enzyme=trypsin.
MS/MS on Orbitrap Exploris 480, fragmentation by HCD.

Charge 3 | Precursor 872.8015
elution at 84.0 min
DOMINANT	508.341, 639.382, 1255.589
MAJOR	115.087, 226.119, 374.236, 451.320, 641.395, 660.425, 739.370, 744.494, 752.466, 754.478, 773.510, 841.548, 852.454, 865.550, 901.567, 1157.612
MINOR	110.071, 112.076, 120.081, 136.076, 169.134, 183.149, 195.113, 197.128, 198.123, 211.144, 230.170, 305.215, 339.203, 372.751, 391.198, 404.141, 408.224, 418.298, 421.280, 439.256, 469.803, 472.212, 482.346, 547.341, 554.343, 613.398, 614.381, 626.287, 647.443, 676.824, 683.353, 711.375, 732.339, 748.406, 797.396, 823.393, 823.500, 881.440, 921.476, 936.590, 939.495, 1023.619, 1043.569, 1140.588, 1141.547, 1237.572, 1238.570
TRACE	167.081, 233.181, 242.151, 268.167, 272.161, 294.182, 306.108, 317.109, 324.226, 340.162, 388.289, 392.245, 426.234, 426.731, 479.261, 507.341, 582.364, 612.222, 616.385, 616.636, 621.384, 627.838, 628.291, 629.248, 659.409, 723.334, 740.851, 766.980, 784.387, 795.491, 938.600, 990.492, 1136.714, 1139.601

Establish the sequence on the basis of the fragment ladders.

The precursor, m/z 872.8015 with charge state 3+, has neutral mass 2615.383 Da.

Reading the y ions from the C-terminus, with water plus a proton (19.018) as the start:
y1 451.320: +432.302 = K(+304.21)
y2 508.341: +57.021 = G
y3 639.382: +131.041 = M
y4 752.466: +113.084 = L/I
y5 865.550: +113.084 = L/I
y6 936.590: +71.040 = A
y7 1023.619: +87.029 = S
Gap from the last y ion to MH+: 1592.77 = residues left unassigned

b series, read from the N-terminus, starting from a proton (1.007):
b1 472.212: +471.205 = S(+79.97) with the terminal +304.21
b3 626.287: +154.075 = a gap, perhaps G + P
b4 739.370: +113.083 = L/I
b5 852.454: +113.084 = L/I
b6 939.495: +87.041 = S
b8 1141.547: +202.052 = a gap, perhaps D + S
b9 1255.589: +114.042 = N

Between the cleavages of b 1255.589 and y 1023.619, by the precursor mass: 338.19 = residues left unassigned

Result: (+304.21)-S(+79.97)[154.075 Da]LLS[202.052 Da]N[338.19 Da]SALLMGK(+304.21), incomplete where a mass is shown. L stands for leucine or isoleucine, which have the same mass.

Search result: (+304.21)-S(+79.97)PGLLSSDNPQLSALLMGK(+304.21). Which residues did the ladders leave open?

PG weighs 154.074, for the gap of 154.075.
SD weighs 202.059, for the gap of 202.052.
PQL weighs 338.195, for the gap of 338.19.
Total: 2615.389 Da calculated, 2615.383 Da from the precursor.

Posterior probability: 0.99
Labelled peaks:
ion	m/z
y1	451.320
y2	508.341
y3	639.382
y4	752.466
y5	865.550
y6	936.590
y7	1023.619
b1	472.212
b3	626.287
b4	739.370
b5	852.454
b6	939.495
b8	1141.547
b9	1255.589
b4-H3PO4	641.395
b5-H3PO4	754.478
b6-H2O	921.476
b8-H3PO4	1043.569
b9-H3PO4	1157.612
b9-H2O	1237.572
b9-NH3	1238.570
a4	711.375
internal PQ-CO	198.123
internal PQ	226.119
internal QL	242.151
internal PGL	268.167
internal LSA	272.161
internal SDN	317.109
internal PQL	339.203
internal NPQ	340.162
internal SSDN	404.141
internal PQLS	426.234
intact tag	305.215